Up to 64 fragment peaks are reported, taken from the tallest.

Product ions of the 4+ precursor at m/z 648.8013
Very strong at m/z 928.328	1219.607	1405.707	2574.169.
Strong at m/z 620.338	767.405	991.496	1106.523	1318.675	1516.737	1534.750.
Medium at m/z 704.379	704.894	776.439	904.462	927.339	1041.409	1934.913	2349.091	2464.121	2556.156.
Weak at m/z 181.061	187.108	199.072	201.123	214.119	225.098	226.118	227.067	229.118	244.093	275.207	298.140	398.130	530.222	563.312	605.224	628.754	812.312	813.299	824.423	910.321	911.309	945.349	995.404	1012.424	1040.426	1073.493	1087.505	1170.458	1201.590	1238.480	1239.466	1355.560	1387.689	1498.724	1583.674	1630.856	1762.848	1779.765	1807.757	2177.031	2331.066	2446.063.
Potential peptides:
#1 QN(+0.98)GDNKGDDIESVLDSHFGSSNKK - 0.95
Monoisotopic mass: 2591.1736 Da
Error: +1.0 ppm
Intensity explained: 76%
Backbone bonds with an ion: 18 of 23
Protein match: CARDB domain-containing protein (NVIE_028570, A0A060HUM0)
Residues: 568-591
Measured neutral mass: 2591.176 Da
Stretches of unproven order: G3-D4, N5-K6, G7-D8, S20-N22
Peak assignments:
- 187.108: int SV
- 201.123: int DI-28
- 225.098: int SH
- 227.067: b2-17
- 229.118: int DI
- 244.093: b2
- 275.207: y2
- 398.130: b4-18
- 563.312: y5
- 620.338: y6
- 628.754: b12-18^2
- 767.405: y7
- 812.312: b8-18
- 813.299: b8-17
- 824.423: y15^2
- 904.462: y8
- 927.339: b9-18
- 928.328: b9-17
- 945.349: b9
- 991.496: y9
- 1040.426: b10-18
- 1041.409: b10-17
- 1106.523: y10
- 1170.458: b11-17
- 1201.590: y11-18
- 1219.607: y11
- 1318.675: y12
- 1355.560: b13-18
- 1387.689: y13-18
- 1405.707: y13
- 1516.737: y14-18
- 1534.750: y14
- 1583.674: b15-18
- 1762.848: y16
- 1807.757: b17-18
- 1934.913: y18
- 2177.031: y20
- 2331.066: y22-18
- 2349.091: y22
- 2446.063: b23
- 2464.121: y23

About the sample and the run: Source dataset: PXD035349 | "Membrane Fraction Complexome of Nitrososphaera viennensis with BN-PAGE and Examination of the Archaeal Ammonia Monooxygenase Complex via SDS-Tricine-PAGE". Source species: Nitrososphaera viennensis EN76. Sample conditions: strain: EN76; material: membrane fraction; medium: freshwater medium with ammonium chloride and pyruvate; setting: continuous bioreactor culture; extract: n-dodecyl-beta-D-maltoside solubilised membrane proteins, gel bands. Proteins were subjected to digestion with trypsin. The data come from Q Exactive HF. Where isotope peaks gave a fragment's charge, it was converted to its singly charged m/z.